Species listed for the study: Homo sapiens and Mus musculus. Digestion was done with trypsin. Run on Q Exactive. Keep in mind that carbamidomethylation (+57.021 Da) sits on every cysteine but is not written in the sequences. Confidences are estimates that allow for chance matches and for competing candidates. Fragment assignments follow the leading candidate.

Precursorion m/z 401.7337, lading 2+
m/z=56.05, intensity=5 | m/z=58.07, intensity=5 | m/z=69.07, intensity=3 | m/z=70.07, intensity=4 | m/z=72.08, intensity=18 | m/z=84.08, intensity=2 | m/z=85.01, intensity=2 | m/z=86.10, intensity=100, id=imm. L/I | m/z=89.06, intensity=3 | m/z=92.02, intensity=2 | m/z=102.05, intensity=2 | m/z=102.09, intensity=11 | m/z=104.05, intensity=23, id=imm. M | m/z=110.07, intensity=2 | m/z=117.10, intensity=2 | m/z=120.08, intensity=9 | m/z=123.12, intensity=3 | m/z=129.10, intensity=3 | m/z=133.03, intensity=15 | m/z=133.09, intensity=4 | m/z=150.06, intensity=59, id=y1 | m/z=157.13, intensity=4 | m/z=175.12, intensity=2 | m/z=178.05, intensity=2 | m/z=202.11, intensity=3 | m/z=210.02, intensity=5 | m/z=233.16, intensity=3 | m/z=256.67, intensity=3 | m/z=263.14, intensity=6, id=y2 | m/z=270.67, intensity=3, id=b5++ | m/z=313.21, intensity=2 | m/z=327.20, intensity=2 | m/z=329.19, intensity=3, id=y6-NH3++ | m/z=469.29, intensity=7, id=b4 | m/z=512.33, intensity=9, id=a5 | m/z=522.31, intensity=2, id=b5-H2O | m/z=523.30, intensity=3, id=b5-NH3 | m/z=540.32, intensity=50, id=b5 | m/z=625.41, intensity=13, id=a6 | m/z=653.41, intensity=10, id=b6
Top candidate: QRALAIM (moderate)